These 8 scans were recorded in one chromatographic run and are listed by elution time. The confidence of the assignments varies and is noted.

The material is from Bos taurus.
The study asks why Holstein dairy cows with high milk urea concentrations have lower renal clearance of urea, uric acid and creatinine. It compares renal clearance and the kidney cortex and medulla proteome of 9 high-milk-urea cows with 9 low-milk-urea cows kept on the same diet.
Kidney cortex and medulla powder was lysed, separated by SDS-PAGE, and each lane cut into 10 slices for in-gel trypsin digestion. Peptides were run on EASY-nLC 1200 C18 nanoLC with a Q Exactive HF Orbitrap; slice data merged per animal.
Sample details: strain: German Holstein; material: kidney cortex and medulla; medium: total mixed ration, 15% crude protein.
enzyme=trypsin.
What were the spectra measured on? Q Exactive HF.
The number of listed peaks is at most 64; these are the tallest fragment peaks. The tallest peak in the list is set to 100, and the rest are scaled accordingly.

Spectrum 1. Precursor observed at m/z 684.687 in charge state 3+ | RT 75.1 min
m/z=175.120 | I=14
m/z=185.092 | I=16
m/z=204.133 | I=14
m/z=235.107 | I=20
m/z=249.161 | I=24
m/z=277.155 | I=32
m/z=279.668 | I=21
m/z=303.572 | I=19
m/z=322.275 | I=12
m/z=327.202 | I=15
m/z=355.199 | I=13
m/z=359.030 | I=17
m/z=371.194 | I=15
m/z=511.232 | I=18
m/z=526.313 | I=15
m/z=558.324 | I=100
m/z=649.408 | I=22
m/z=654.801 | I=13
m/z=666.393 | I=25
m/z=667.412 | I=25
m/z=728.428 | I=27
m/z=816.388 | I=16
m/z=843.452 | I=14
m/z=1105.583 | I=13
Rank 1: LYLNSNQLDFDGLPSGIGK selected as M+1 - probable, 90%
Explained intensity: 56%
Peak assignments:
| m/z | ion |
|---|---|
| 185.092 | internal PS |
| 204.133 | y2 |
| 249.161 | a2 |
| 277.155 | b2 |
| 279.668 | y6++ |
| 327.202 | y7-H2O++ |
| 355.199 | internal GLPS |
| 558.324 | y6 |
| 728.428 | y8 |
| 816.388 | b7-NH3 |
| 843.452 | y9 |

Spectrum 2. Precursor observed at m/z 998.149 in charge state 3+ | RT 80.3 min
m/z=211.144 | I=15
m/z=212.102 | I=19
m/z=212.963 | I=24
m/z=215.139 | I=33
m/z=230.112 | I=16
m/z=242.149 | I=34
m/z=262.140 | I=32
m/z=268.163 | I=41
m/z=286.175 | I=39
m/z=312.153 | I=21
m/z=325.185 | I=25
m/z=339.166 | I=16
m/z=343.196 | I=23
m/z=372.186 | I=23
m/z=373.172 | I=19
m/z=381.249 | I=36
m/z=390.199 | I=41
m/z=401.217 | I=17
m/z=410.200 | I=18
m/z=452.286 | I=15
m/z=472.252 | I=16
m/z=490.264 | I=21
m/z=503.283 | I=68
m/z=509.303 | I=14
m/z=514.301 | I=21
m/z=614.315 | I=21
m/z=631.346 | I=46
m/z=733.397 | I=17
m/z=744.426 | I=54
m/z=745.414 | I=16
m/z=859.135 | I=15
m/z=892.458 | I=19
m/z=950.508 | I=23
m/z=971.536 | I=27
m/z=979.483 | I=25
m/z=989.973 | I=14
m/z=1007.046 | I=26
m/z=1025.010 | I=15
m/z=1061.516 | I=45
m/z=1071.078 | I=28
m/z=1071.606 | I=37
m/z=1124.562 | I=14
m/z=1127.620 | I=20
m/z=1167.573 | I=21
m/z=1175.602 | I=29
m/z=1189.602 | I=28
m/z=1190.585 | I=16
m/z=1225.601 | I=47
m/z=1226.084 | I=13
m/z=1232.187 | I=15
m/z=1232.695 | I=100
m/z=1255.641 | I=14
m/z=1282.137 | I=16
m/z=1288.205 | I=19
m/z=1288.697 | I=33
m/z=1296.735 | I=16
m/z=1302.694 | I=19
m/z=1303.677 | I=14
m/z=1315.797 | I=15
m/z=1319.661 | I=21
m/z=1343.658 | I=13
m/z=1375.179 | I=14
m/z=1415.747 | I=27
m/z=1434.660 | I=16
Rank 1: AASLFLGSYSPVDYSDGSGM(+15.99)NLLQIQDK - probable, 90%
Explained intensity: 36%
Peak assignments:
| m/z | ion |
|---|---|
| 212.102 | b3-H2O |
| 230.112 | b3 |
| 262.140 | y2 |
| 312.153 | internal PVD |
| 325.185 | b4-H2O |
| 343.196 | b4 |
| 372.186 | y3-H2O |
| 373.172 | y3-NH3 |
| 390.199 | y3 |
| 472.252 | b5-H2O |
| 490.264 | b5 |
| 503.283 | y4 |
| 614.315 | y5-NH3 |
| 631.346 | y5 |
| 744.426 | y6 |
| 892.458 | b9-H2O |
| 971.536 | y8 |
| 979.483 | b10-H2O |
| 989.973 | y18-NH3++ |
| 1175.602 | y10 |
| 1319.661 | y12 |

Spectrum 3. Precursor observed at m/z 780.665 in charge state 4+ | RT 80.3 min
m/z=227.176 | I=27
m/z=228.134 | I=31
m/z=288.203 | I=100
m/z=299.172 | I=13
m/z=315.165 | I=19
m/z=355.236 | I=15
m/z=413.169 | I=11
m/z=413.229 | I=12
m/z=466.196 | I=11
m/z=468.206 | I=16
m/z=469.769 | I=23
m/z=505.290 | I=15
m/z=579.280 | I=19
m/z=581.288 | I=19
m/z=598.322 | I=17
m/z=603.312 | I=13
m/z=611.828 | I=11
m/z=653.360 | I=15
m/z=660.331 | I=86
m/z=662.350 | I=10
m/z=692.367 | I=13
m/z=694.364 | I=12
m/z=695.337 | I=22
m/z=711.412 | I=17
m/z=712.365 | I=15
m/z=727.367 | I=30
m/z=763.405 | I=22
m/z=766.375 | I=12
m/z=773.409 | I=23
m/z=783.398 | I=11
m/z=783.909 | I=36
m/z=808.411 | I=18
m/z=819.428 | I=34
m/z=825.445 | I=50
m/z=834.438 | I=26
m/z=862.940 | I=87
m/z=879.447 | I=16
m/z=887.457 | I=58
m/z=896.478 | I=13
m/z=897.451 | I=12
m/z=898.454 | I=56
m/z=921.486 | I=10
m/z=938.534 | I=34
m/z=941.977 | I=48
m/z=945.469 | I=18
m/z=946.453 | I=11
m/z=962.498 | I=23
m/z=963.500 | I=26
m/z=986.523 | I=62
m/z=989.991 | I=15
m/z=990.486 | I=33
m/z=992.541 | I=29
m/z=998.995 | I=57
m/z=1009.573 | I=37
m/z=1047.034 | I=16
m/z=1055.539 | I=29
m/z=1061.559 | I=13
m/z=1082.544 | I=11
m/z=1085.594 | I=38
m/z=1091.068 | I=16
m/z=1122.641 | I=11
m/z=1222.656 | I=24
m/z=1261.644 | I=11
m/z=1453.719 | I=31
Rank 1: LLQN(+0.98)ILDAGFQTPTPIQMQAIPVM(+15.99)LHGR - possible, 50%; alternatively LLQNILDAGFQTPTPIQMQAIPVM(+15.99)LHGR selected as M+1 - unlikely, 10%; alternatively LLQNILDAGFQ(+0.98)TPTPIQMQAIPVM(+15.99)LHGR - unlikely, 10%; alternatively LLQNILDAGFQTPTPIQ(+0.98)MQAIPVM(+15.99)LHGR - unlikely, 10%
Peak assignments for the leading candidate:
| m/z | ion |
|---|---|
| 227.176 | b2 |
| 315.165 | y5++ |
| 355.236 | b3 |
| 413.229 | y7++ |
| 469.769 | y8++ |
| 505.290 | y9++ |
| 808.411 | y7-NH3 |
| 825.445 | y7 |
| 921.486 | y8-NH3 |
| 938.534 | y8 |
| 992.541 | y9-NH3 |
| 1009.573 | y9 |
| 1082.544 | y19-NH3++ |
| 1091.068 | y19++ |

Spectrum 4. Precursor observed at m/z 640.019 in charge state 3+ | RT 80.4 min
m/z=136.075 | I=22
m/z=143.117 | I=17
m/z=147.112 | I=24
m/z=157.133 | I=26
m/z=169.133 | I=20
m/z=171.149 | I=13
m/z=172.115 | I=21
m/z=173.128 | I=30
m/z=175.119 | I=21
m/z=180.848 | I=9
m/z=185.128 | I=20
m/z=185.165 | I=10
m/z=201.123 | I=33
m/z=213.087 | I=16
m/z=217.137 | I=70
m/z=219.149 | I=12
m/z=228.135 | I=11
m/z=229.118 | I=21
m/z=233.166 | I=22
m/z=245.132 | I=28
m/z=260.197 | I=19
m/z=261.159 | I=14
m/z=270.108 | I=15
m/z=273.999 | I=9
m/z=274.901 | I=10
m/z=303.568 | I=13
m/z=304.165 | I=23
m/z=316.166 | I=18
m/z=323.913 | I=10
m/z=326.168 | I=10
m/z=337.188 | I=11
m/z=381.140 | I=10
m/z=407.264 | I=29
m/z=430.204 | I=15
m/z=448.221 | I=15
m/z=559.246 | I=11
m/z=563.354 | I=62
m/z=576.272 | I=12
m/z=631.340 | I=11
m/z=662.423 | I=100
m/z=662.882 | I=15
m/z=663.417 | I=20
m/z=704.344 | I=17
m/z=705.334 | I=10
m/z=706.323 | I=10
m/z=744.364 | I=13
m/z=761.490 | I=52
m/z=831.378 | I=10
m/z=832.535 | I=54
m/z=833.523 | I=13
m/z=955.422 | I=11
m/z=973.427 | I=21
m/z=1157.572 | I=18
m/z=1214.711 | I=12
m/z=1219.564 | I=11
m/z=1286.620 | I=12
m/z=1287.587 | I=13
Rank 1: FGTAAQQPDGLAVVGVFLK - confident, 99%
Explained intensity: 52%
Peak assignments:
| m/z | ion |
|---|---|
| 147.112 | y1 |
| 157.133 | internal LA-CO |
| 185.128 | internal LA |
| 213.087 | internal PD |
| 233.166 | internal FL-CO |
| 260.197 | y2 |
| 261.159 | internal FL |
| 270.108 | internal PDG |
| 304.165 | internal GVF |
| 407.264 | y3 |
| 430.204 | b5-H2O |
| 448.221 | b5 |
| 559.246 | b6-NH3 |
| 563.354 | y5 |
| 576.272 | b6 |
| 662.423 | y6 |
| 662.882 | y13-H2O++ |
| 704.344 | b7 |
| 761.490 | y7 |
| 832.535 | y8 |
| 955.422 | b10-H2O |
| 973.427 | b10 |
| 1214.711 | y12 |

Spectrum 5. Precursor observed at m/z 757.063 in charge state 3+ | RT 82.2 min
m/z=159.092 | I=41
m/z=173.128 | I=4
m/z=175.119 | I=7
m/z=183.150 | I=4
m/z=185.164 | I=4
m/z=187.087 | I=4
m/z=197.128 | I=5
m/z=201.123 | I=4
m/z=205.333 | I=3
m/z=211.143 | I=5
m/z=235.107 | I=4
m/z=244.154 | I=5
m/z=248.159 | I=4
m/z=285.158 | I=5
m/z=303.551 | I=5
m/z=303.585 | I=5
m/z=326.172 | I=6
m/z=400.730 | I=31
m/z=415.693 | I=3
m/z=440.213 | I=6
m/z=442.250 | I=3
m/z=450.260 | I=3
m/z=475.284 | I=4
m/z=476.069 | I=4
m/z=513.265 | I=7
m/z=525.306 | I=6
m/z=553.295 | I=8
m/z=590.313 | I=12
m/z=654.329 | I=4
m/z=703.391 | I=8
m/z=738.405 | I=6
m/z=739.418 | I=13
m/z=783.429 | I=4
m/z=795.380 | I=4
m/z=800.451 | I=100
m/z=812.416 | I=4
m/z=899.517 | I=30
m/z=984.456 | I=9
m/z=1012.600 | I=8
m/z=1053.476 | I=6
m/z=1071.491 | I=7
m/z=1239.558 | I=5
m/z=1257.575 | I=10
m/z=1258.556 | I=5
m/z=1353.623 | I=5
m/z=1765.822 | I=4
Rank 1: VANLN(+0.98)GELGDSWIVPLDNLTK - probable, 95%
Explained intensity: 78%
Peak assignments:
| m/z | ion |
|---|---|
| 159.092 | imm. W |
| 183.150 | internal PL-CO |
| 197.128 | internal VP |
| 211.143 | internal PL |
| 248.159 | y2 |
| 285.158 | b3 |
| 326.172 | internal PLD |
| 400.730 | y7++ |
| 440.213 | internal PLDN |
| 450.260 | y8++ |
| 475.284 | y4 |
| 513.265 | b5 |
| 553.295 | internal PLDNL |
| 590.313 | y5 |
| 703.391 | y6 |
| 783.429 | y7-NH3 |
| 795.380 | b8-NH3 |
| 800.451 | y7 |
| 812.416 | b8 |
| 899.517 | y8 |
| 984.456 | b10 |
| 1012.600 | y9 |
| 1053.476 | b11-H2O |
| 1071.491 | b11 |
| 1239.558 | b12-H2O |
| 1257.575 | b12 |
| 1353.623 | b13-NH3 |

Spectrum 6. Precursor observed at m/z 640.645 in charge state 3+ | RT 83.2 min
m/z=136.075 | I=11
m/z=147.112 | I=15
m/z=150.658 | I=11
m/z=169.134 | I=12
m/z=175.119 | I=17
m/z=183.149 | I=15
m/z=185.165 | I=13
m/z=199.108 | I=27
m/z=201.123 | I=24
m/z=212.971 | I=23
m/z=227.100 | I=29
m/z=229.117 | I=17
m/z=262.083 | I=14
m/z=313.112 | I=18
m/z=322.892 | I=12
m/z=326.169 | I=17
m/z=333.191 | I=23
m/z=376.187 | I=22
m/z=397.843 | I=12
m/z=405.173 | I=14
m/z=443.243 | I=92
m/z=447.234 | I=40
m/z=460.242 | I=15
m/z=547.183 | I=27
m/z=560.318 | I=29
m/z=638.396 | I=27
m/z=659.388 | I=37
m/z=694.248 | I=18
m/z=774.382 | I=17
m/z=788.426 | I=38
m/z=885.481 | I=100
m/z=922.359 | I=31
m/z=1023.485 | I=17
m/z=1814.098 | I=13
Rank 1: N(+0.98)C(+71.04)QEFLDLPEVINWK - probable, 90%; alternatively NC(+71.04)Q(+0.98)EFLDLPEVINWK - unlikely, 10%
Explained intensity: 73%
Peak assignments for the leading candidate:
| m/z | ion |
|---|---|
| 147.112 | y1 |
| 199.108 | internal PE-CO |
| 201.123 | internal LD-CO |
| 227.100 | internal PE |
| 229.117 | internal LD |
| 262.083 | a2 |
| 326.169 | internal DLP |
| 333.191 | y2 |
| 376.187 | internal FLD |
| 405.173 | internal QEF |
| 443.243 | y7++ |
| 447.234 | y3 |
| 547.183 | b4 |
| 560.318 | y4 |
| 659.388 | y5 |
| 694.248 | b5 |
| 788.426 | y6 |
| 885.481 | y7 |
| 922.359 | b7 |

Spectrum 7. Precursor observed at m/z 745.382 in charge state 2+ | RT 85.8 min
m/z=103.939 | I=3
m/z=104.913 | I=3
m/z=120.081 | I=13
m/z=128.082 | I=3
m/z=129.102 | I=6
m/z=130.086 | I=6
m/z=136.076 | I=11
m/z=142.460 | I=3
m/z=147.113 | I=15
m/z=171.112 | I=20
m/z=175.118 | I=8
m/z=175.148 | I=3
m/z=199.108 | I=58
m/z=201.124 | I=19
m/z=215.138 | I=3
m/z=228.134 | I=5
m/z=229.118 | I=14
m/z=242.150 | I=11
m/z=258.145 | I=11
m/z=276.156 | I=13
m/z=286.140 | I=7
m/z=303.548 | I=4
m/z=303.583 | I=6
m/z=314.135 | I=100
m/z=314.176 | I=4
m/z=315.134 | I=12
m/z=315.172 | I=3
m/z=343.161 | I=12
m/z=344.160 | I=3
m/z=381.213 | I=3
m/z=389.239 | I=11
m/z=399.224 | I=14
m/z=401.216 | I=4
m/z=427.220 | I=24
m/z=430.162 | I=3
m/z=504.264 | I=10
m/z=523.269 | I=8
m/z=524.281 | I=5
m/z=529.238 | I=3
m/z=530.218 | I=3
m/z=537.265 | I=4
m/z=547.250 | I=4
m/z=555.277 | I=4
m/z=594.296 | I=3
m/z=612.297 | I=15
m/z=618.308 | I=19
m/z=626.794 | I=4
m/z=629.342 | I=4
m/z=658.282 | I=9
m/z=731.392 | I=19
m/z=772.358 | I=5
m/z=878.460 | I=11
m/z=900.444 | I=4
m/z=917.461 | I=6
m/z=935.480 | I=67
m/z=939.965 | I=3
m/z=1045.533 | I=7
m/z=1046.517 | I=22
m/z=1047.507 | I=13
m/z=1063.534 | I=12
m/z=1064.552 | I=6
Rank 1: (+27.99)-GLDLQGFLNDLEK - probable, 90%
Explained intensity: 79%
Peak assignments:
| m/z | ion |
|---|---|
| 120.081 | imm. F |
| 129.102 | y1-H2O |
| 130.086 | y1-NH3 |
| 147.113 | y1 |
| 171.112 | a2 |
| 199.108 | b2 |
| 201.124 | internal LD-CO |
| 228.134 | internal LN |
| 229.118 | internal LD |
| 242.150 | internal LQ |
| 258.145 | y2-H2O |
| 276.156 | y2 |
| 286.140 | a3 |
| 314.135 | b3 |
| 343.161 | internal LND |
| 389.239 | y3 |
| 399.224 | a4 |
| 427.220 | b4 |
| 504.264 | y4 |
| 523.269 | y9-H2O++ |
| 537.265 | b5-H2O |
| 555.277 | b5 |
| 612.297 | b6 |
| 618.308 | y5 |
| 731.392 | y6 |
| 878.460 | y7 |
| 935.480 | y8 |
| 1045.533 | y9-H2O |
| 1046.517 | y9-NH3 |
| 1063.534 | y9 |

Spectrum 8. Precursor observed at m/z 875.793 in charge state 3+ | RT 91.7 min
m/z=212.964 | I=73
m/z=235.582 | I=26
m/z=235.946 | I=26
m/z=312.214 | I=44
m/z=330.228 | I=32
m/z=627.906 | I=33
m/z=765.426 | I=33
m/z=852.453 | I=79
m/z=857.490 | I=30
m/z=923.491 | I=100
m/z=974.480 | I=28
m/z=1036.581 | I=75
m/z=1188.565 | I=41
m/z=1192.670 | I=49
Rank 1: VDSM(+15.99)IADLLVDMLGVLASYNLTVR selected as M+1 - probable, 85%
Explained intensity: 60%
Peak assignments:
| m/z | ion |
|---|---|
| 765.426 | y6 |
| 852.453 | y7 |
| 923.491 | y8 |
| 974.480 | b9 |
| 1036.581 | y9 |
| 1188.565 | b11 |
| 1192.670 | y11 |